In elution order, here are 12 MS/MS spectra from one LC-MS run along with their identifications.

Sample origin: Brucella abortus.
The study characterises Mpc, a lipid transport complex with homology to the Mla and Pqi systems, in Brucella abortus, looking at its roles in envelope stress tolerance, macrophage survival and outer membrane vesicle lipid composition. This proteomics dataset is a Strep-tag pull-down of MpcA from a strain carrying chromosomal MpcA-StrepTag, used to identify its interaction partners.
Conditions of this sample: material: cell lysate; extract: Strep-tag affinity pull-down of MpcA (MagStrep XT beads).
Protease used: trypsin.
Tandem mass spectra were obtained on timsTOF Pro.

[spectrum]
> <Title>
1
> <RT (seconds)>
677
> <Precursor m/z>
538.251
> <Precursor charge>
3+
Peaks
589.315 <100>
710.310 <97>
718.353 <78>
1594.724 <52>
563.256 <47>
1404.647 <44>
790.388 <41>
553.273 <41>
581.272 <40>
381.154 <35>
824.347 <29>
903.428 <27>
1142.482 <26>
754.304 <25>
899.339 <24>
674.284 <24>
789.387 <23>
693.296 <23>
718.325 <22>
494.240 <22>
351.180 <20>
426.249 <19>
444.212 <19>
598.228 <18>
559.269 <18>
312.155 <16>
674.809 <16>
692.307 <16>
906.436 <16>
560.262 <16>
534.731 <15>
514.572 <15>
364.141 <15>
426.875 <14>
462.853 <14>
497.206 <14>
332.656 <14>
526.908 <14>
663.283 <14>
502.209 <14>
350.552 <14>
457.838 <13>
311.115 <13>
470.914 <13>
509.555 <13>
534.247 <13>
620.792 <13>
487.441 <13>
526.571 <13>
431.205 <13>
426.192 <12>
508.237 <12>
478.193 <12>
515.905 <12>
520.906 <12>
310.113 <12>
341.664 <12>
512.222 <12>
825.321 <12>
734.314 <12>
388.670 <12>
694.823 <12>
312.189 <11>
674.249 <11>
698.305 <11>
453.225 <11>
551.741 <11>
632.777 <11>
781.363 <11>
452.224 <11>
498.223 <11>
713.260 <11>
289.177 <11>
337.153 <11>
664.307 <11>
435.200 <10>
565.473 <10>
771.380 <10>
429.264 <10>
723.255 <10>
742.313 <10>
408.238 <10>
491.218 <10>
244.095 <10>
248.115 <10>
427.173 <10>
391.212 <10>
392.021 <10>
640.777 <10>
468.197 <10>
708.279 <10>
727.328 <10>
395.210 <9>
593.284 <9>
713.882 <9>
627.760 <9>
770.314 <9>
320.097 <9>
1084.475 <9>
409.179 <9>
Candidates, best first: {"AHGDLSENAEYHAAK": "99%"}
Assignments:
y4+	426.25
y5+	589.32
y6+	718.35
y7+	789.39
y8+	903.43
y8++	452.22
y10++	560.26
y13+	1404.65
y14+++	514.57
b4+	381.15
b5+	494.24
b6+	581.27
b7+	710.31
b8+	824.35
b13++	698.31
y4-H2O+	408.24
y7-H2O+	771.38
y9-NH3++	508.24
y10-NH3++	551.74
b3-H2O+	248.12
b6-H2O+	563.26
b7-H2O+	692.31
a6+	553.27
internal-LSEN	444.21
internal-NAEY	478.19

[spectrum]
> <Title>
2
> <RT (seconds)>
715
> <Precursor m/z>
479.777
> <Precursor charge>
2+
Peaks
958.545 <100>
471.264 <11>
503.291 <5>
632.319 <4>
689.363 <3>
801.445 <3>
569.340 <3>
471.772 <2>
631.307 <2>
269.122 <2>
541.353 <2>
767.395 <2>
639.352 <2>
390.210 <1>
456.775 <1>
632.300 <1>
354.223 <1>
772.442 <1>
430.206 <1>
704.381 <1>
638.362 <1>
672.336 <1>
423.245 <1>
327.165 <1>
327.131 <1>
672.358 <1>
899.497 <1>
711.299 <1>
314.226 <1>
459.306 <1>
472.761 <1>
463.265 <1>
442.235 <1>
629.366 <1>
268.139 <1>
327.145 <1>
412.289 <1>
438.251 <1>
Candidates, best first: {"RLGELSQR": "90%"}
Assignments:
y3+	390.21
y4+	503.29
y6+	689.36
b5+	569.34
y6-NH3+	672.34
b4-H2O+	438.25
b6-H2O+	638.36
b6-NH3+	639.35
b7-NH3+	767.40
p-NH3++	471.26
p+	958.55

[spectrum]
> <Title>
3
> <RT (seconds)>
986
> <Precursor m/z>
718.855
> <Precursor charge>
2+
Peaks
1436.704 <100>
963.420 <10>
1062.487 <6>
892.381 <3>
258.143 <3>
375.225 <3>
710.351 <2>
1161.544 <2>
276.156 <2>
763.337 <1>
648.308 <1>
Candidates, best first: {"RYDAAADEAVVEK": "99%"}
Assignments:
y2+	276.16
y3+	375.23
b6+	648.31
b7+	763.34
b8+	892.38
b9+	963.42
b10+	1062.49
y2-H2O+	258.14
p+	1436.70

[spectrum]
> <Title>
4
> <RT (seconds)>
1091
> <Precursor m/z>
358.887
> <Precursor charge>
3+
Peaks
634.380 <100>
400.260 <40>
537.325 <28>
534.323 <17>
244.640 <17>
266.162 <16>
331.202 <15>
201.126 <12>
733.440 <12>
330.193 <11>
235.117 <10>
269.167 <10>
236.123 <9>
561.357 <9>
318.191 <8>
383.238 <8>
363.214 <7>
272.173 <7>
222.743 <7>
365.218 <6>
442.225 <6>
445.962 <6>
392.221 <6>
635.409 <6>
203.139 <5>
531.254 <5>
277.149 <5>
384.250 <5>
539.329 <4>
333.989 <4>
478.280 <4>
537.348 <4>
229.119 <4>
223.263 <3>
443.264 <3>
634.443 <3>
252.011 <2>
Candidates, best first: {"IDLVPHKPR": "99%"}
Assignments:
y2+	272.17
y3+	400.26
y4+	537.33
y4++	269.17
y5+	634.38
y6+	733.44
b2+	229.12
y3-NH3+	383.24
a2+	201.13
internal-PH	235.12
internal-HK	266.16
internal-PHK	363.21

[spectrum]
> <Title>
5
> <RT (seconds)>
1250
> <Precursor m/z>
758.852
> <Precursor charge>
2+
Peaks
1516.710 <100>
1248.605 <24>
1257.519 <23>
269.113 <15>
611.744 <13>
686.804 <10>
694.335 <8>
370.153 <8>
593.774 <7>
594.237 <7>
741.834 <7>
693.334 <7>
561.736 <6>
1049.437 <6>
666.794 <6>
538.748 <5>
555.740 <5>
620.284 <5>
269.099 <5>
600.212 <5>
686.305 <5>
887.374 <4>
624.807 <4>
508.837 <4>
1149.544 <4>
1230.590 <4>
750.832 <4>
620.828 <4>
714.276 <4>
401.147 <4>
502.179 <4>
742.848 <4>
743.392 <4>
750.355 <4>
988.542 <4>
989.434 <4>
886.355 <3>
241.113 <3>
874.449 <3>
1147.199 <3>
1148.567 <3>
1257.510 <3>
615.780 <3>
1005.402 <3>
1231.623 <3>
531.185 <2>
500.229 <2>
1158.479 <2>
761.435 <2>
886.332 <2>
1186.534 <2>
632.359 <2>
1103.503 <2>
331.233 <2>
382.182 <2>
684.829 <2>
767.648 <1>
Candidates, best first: {"MHTC[+57.0215]LDQYHALK": "99%"}
Assignments:
y3+	331.23
y7+	874.45
y10+	1248.61
y10++	624.81
y11++	693.33
b3+	370.15
b7+	886.36
b10+	1257.51
y10-H2O+	1230.59
y11-NH3++	684.83
a2+	241.11
p-NH3++	750.36
p+	1516.71

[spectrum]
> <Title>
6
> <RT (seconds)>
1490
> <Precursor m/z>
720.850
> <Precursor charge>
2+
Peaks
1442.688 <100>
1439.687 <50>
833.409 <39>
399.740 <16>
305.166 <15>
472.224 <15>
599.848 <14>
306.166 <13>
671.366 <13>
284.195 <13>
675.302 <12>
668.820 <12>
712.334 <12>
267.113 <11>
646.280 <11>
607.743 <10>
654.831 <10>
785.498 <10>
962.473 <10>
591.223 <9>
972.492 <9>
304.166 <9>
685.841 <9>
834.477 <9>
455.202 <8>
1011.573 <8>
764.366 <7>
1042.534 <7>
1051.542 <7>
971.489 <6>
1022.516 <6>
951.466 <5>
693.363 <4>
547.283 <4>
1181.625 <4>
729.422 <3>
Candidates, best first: {"DAVNAHLVMADER": "90%"}
Assignments:
y2+	304.17
y7+	833.41
b9+	951.47
b10+	1022.52
y4-H2O+	472.22
y12-NH3++	654.83
p-NH3++	712.33

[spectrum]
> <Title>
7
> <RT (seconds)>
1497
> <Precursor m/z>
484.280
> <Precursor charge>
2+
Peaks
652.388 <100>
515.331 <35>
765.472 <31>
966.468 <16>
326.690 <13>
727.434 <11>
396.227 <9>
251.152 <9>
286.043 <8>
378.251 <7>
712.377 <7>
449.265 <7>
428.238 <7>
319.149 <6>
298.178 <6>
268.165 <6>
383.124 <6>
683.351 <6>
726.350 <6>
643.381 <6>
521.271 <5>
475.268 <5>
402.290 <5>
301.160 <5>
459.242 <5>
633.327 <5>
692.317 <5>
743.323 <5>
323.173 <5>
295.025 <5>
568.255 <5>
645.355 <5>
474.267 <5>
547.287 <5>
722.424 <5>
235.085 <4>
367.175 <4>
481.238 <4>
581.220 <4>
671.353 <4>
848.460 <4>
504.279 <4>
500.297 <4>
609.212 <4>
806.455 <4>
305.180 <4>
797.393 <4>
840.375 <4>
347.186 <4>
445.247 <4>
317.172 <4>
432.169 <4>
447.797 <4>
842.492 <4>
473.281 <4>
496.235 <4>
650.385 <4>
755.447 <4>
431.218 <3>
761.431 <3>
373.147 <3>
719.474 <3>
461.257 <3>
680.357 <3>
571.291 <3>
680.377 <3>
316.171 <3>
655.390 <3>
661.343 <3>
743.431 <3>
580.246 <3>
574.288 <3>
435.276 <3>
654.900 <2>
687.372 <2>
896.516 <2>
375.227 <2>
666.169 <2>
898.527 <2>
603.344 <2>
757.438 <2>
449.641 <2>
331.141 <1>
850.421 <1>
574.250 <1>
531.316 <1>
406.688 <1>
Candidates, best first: {"AMLHNILR": "99%"}
Assignments:
y4+	515.33
y5+	652.39
y6+	765.47
y7+	896.52
b3+	316.17
b6+	680.36
p-H2O++	475.27
internal-MLHN	496.24

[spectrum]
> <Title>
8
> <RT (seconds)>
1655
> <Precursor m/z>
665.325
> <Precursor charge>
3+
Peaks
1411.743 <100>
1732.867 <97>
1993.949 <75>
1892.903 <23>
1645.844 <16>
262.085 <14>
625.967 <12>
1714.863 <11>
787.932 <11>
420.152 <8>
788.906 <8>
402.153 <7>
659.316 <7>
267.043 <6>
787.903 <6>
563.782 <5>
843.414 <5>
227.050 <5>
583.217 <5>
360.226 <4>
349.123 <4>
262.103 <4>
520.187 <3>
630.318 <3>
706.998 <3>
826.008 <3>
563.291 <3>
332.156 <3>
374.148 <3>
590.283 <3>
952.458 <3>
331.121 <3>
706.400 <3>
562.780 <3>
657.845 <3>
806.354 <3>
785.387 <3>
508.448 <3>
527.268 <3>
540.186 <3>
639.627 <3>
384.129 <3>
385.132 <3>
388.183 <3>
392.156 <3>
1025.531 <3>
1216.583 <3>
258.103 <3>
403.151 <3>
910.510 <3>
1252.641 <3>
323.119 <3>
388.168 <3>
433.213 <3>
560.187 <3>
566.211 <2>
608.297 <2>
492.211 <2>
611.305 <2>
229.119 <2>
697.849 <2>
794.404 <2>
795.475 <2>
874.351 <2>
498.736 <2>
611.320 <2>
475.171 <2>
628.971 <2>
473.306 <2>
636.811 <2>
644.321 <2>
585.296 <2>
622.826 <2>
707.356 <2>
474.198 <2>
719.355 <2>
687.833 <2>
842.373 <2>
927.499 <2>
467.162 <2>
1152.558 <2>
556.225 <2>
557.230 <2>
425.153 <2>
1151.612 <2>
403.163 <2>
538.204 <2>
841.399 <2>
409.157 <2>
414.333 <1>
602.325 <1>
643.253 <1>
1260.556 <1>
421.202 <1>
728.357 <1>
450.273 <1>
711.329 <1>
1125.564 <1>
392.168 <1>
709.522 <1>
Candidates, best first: {"TC[+57.0215]SAYPAC[+57.0215]RPEVELVGGK": "99%"}
Assignments:
y4+	360.23
y5+	473.31
y9+	927.50
y12++	657.85
y13+	1411.74
y14++	787.90
y15+	1645.84
y16+	1732.87
y17+	1892.90
b2+	262.09
b3+	349.12
b4+	420.15
b5+	583.22
y13-NH3++	697.85
y16-H2O+	1714.86
p-H2O+++	659.32
p+	1993.95
internal-EV	229.12
internal-PAC[+57.0215]RPE	711.33

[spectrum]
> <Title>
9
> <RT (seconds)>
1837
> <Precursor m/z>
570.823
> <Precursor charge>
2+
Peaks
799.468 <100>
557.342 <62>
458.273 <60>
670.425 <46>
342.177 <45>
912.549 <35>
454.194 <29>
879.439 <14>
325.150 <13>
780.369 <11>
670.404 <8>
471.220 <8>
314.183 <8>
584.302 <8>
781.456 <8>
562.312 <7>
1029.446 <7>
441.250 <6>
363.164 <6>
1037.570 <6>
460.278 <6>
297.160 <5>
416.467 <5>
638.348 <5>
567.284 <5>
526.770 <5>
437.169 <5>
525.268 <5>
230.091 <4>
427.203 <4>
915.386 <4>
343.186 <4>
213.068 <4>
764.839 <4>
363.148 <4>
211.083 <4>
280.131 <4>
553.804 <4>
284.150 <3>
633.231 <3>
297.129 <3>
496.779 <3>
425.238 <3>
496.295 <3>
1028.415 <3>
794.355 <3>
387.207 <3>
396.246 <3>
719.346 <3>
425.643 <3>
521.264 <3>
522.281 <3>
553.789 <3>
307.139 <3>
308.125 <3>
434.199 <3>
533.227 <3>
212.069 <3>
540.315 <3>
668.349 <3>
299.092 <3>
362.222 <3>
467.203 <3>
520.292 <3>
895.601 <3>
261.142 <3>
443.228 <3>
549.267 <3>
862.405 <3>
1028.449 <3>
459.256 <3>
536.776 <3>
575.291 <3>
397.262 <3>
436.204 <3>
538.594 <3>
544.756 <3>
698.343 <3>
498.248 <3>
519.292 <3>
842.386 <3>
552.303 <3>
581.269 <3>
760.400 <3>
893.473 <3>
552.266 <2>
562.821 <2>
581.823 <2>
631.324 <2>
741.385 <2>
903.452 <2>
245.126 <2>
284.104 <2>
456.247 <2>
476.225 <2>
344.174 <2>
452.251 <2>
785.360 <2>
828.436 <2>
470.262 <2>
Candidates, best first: {"NNLEIVPVSR": "99%"}
Assignments:
y4+	458.27
y5+	557.34
y6+	670.43
y7+	799.47
y8+	912.55
b3+	342.18
b4+	471.22
b5+	584.30
y2-NH3+	245.13
y4-NH3+	441.25
y5-NH3+	540.32
y7-H2O+	781.46
b2-H2O+	211.08
b2-NH3+	212.07
b3-NH3+	325.15
b4-NH3+	454.19
b5-NH3+	567.28
a3+	314.18
a4+	443.23
p-NH3++	562.31
internal-NLEI	470.26
Likely interfering peptide: IGEGGFFGSDR, 2+, precursor 571.27. Ions: y4+ 434.20, y5+ 581.27, y7+ 785.36, y10+ 1028.45

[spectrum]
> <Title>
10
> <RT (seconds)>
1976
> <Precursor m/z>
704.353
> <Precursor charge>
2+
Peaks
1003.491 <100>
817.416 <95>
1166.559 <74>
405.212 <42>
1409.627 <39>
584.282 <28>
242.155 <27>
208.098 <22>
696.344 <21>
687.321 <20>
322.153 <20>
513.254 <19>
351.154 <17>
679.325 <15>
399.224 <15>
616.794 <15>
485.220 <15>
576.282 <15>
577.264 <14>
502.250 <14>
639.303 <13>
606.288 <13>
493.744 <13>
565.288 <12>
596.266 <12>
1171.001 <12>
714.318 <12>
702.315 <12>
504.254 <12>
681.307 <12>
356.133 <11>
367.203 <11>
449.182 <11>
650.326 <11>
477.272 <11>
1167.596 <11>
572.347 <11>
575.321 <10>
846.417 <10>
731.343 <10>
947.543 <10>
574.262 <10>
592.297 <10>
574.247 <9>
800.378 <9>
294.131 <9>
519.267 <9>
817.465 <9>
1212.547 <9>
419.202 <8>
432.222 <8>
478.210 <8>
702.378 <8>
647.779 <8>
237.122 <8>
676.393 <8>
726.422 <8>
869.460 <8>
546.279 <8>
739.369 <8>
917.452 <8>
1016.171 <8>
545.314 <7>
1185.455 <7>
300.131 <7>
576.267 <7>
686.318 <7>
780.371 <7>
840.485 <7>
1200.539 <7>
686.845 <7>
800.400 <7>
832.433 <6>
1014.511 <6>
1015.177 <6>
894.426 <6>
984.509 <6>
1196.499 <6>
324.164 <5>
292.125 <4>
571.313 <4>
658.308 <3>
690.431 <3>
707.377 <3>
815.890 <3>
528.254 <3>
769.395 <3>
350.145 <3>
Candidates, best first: {"LQYWLQNTGER": "90%"}
Assignments:
y5+	576.27
y7+	817.42
y8+	1003.49
y8++	502.25
y9+	1166.56
b3+	405.21
b6+	832.43
y6-H2O+	686.32
y10-NH3++	639.30
b4-NH3+	574.26
internal-QYW	478.21

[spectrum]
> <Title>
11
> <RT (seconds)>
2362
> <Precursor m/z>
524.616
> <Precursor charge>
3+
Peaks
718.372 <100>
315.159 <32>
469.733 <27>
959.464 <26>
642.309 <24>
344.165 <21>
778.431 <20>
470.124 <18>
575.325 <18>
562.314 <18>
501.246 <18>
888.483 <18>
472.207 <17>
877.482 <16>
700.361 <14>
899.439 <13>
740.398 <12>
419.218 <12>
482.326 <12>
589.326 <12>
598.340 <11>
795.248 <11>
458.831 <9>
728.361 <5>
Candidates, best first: {"AGDVVELGIEGLGSQK": "90%"}
Assignments:
y4+	419.22
y6+	589.33
y7+	718.37
y9+	888.48
y7-H2O+	700.36

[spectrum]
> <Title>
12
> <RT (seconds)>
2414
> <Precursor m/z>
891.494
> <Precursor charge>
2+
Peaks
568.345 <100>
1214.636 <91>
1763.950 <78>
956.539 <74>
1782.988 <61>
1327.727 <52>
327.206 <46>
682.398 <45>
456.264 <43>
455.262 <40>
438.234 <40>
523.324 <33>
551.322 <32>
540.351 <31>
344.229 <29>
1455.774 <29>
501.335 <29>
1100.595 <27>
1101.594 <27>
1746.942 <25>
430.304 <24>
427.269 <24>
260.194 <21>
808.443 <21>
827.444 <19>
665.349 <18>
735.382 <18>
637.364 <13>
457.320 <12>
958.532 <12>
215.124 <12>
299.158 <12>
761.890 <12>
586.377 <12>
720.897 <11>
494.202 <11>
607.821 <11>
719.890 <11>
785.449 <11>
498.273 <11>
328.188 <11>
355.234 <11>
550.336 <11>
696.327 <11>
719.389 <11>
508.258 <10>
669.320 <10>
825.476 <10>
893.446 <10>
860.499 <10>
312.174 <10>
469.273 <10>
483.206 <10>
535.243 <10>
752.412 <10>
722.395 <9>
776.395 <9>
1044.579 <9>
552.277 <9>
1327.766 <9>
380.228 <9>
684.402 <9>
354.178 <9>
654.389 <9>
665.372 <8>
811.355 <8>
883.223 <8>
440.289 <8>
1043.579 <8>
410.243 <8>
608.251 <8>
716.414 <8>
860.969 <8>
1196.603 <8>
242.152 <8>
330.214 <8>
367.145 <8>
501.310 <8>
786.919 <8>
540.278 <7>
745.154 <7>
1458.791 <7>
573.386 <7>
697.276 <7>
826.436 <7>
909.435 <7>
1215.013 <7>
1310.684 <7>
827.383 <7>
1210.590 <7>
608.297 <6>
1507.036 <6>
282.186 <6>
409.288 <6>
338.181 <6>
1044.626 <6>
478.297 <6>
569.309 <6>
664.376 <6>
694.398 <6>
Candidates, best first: {"GGVLQINGSPTDAAAGLIK": "99%"}
Assignments:
y2+	260.19
y4+	430.30
y5+	501.34
y10+	956.54
y11+	1043.58
y12+	1100.60
y13+	1214.64
y13++	607.82
y14+	1327.73
y14++	664.38
y15+	1455.77
b4+	327.21
b5+	455.26
b6+	568.35
b7+	682.40
b9+	826.44
b13+	1210.59
y13-H2O+	1196.60
y14-NH3+	1310.68
y15-H2O++	719.39
y15-NH3++	719.89
y17-H2O++	825.48
b5-NH3+	438.23
b6-H2O+	550.34
b6-NH3+	551.32
b7-NH3+	665.37
b8-NH3+	722.40
b9-H2O+	808.44
a5+	427.27
a6+	540.35
a7+	654.39
internal-LQI	355.23
internal-LQIN	469.27
y11+ M+1	1044.58
y12+ M+1	1101.59